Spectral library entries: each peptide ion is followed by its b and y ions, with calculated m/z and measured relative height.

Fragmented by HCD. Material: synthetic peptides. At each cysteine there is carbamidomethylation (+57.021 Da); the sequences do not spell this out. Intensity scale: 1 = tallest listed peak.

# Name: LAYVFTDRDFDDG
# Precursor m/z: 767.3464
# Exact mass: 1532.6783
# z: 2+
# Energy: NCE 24
Mass	INTENSITY	label
185.128	0.25	b2+
191.066	0.08	y2+
306.093	0.06	y3+
348.192	0.64	b3+
447.260	0.21	b4+
453.162	0.02	y4+
544.220	0.03	y9++
568.189	0.02	y5+
593.754	0.03	y10++
594.329	0.07	b5+
672.317	0.05	b11++
675.286	0.14	y11++
695.376	0.03	b6+
724.290	0.06	y6+
729.830	0.09	b12++
839.317	0.15	y7+
940.364	0.39	y8+
966.504	0.03	b8+
1081.531	0.04	b9+
1087.433	1.00	y9+
1186.501	0.38	y10+
1228.600	0.08	b10+
1343.627	0.04	b11+
1349.564	0.24	y11+
1420.602	0.07	y12+

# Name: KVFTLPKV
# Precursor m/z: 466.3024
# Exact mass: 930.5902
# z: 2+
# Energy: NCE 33
Mass	INTENSITY	label
118.086	0.06	y1+
228.171	0.09	b2+
246.181	0.17	y2+
343.234	1.00	y3+
375.239	0.06	b3+
456.318	0.11	y4+
476.287	0.06	b4+
557.366	0.07	y5+
589.371	0.31	b5+
686.424	0.09	b6+
704.434	0.41	y6+
803.503	0.15	y7+

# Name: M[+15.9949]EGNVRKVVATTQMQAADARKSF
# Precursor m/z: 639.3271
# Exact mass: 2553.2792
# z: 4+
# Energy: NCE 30
Mass	INTENSITY	label
166.086	1.00	y1+
253.118	0.12	y2+
277.085	0.12	b2+
304.679	0.31	y5++
362.193	0.08	y6++
397.711	0.15	y7++
433.230	0.15	y8++
465.745	0.27	b8++
477.586	0.12	b13+++
497.259	0.12	y9++
515.279	0.23	b9++
562.779	0.23	y10++
601.322	0.12	b11++
617.996	0.12	y17+++
626.809	0.15	y11++
651.845	0.15	b12++
677.333	0.19	y12++
703.319	0.54	b6+
715.875	0.54	b13++
723.378	0.38	y6+
727.856	0.31	y13++
760.074	0.50	y21+++
763.375	0.46	y14++
781.395	0.23	b14++
794.416	0.65	y7+
803.089	0.31	y22+++
812.909	0.42	y15++
845.424	0.15	b15++
865.453	0.88	y8+
993.511	0.23	y9+
1124.552	0.19	y10+

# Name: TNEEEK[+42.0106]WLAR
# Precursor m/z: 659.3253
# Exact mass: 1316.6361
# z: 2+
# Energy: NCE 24
Mass	INTENSITY	label
175.119	0.28	y1+
216.098	0.83	b2+
246.156	0.72	y2+
345.140	0.36	b3+
359.240	0.51	y3+
422.737	0.02	y6++
474.183	0.19	b4+
545.319	0.85	y4+
551.780	0.10	y8++
603.226	0.13	b5+
608.801	0.16	y9++
715.425	0.62	y5+
773.331	0.15	b6+
844.468	0.79	y6+
959.411	0.09	b7+
973.510	0.87	y7+
1072.495	0.09	b8+
1102.553	1.00	y8+
1143.532	0.05	b9+
1216.596	0.03	y9+

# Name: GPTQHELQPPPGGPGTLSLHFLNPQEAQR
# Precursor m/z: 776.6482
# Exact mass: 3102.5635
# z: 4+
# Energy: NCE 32
Mass	INTENSITY	label
155.081	0.07	b2+
175.119	0.11	y1+
256.129	0.04	b3+
261.127	0.02	b5++
303.178	0.02	y2+
364.688	0.07	y6++
374.215	0.07	y3+
382.190	0.05	b7++
384.188	0.04	b4+
446.220	0.15	b8++
494.746	0.30	b9++
503.257	0.07	y4+
521.247	0.07	b5+
543.272	0.19	b10++
591.799	0.02	b11++
620.309	0.13	b12++
631.316	0.06	y5+
641.334	0.02	y18+++
650.289	0.13	b6+
673.685	0.15	y19+++
706.036	0.57	y20+++
720.373	0.04	y12++
728.369	0.54	y6+
738.387	0.70	y21+++
763.373	0.35	b7+
776.915	0.83	y13++
827.439	0.02	y14++
842.411	0.35	y7+
855.950	0.05	y15++
876.439	0.05	b18++
891.432	1.00	b8+
904.476	0.12	y16++
932.981	0.07	b19++
934.472	0.04	b27+++
955.496	0.27	y8+
961.498	0.20	y18++
988.485	0.05	b9+
1001.511	0.11	b20++
1010.024	0.95	y19++
1058.550	0.69	y20++
1102.564	0.30	y9+
1107.077	0.17	y21++
1239.612	0.13	b12+
1352.707	0.04	y11+
1439.739	0.05	y12+

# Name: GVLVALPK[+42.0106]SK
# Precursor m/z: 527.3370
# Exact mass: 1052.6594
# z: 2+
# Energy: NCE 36
Mass	INTENSITY	label
157.097	0.16	b2+
234.145	0.03	y2+
270.181	0.31	b3+
369.250	0.02	b4+
404.250	0.06	y3+
440.287	0.02	b5+
501.303	1.00	y4+
614.387	0.17	y5+
685.424	0.42	y6+
784.493	0.18	y7+
897.577	0.04	y8+

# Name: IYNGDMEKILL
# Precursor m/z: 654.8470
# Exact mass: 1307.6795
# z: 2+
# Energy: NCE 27
Mass	INTENSITY	label
132.102	0.26	y1+
245.186	0.50	y2+
277.155	0.69	b2+
358.270	0.03	y3+
391.198	0.15	b3+
431.241	0.05	y7++
448.219	0.03	b4+
476.216	0.09	b8++
486.365	0.12	y4+
532.758	0.19	b9++
563.246	0.07	b5+
589.300	0.14	b10++
598.305	0.13	y10++
615.408	0.08	y5+
694.286	0.06	b6+
746.448	0.11	y6+
823.329	0.11	b7+
861.475	0.11	y7+
918.496	0.30	y8+
951.424	0.53	b8+
1032.539	0.89	y9+
1064.508	1.00	b9+
1177.592	0.23	b10+
1195.603	0.22	y10+

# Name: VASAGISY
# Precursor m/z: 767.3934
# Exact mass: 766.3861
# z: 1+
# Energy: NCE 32
Mass	INTENSITY	label
171.113	0.39	b2+
182.081	0.12	y1+
258.145	0.61	b3+
269.113	0.93	y2+
329.182	0.70	b4+
386.203	1.00	b5+
439.219	0.04	y4+
499.287	0.23	b6+
510.256	0.04	y5+
586.320	0.06	b7+
597.288	0.03	y6+
668.325	0.01	y7+

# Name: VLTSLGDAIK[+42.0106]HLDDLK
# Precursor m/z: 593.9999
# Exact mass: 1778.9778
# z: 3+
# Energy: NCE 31
Mass	INTENSITY	label
147.113	0.23	y1+
213.160	0.50	b2+
260.197	0.61	y2+
302.171	0.02	y5++
314.207	0.07	b3+
375.224	0.12	y3+
401.239	0.02	b4+
455.753	0.05	y7++
490.251	0.13	y4+
512.295	0.03	y8++
547.814	0.13	y9++
603.335	0.16	y5+
605.327	0.11	y10++
633.838	0.54	y11++
690.380	0.45	y12++
733.896	0.44	y13++
740.394	0.41	y6+
784.420	1.00	y14++
840.962	0.13	y15++
910.499	0.43	y7+
1023.583	0.17	y8+
1094.620	0.13	y9+
1209.647	0.07	y10+
1266.669	0.25	y11+
1379.753	0.05	y12+

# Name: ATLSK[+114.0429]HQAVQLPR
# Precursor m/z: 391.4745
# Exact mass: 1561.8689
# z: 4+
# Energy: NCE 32
Mass	INTENSITY	label
136.589	0.05	y2++
173.092	0.17	b2+
175.119	0.44	y1+
272.172	1.00	y2+
385.256	0.30	y3+
440.735	0.03	b7++
474.772	0.06	y8++
476.254	0.06	b8++
513.314	0.26	y4+
612.383	0.06	y5+
639.357	0.05	y10++
683.420	0.09	y6+
752.405	0.02	b6+
811.478	0.08	y7+
880.464	0.03	b7+
948.537	0.06	y8+
951.501	0.05	b8+
1050.569	0.02	b9+

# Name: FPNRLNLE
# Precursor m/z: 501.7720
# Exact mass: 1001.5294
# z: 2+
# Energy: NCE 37
Mass	INTENSITY	label
148.060	0.35	y1+
245.128	0.06	b2+
258.140	0.02	b4++
261.145	0.16	y2+
371.703	0.08	b6++
428.238	0.23	y7++
515.273	0.12	b4+
628.357	0.07	b5+
644.373	0.08	y5+
742.399	0.52	b6+
758.416	0.71	y6+
855.468	1.00	y7+

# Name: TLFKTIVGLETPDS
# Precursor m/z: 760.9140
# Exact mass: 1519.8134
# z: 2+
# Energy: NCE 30
Mass	INTENSITY	label
215.139	0.08	b2+
221.077	0.04	y2+
318.130	1.00	y3+
362.207	0.02	b3+
419.177	0.17	y4+
490.302	0.02	b4+
591.350	0.05	b5+
602.353	0.01	b11++
704.434	0.05	b6+
718.325	0.02	y7+
803.503	0.09	b7+
817.394	0.01	y8+
860.524	0.04	b8+
973.608	0.05	b9+
1102.651	0.05	b10+
1203.698	0.08	b11+
1306.689	0.01	y12+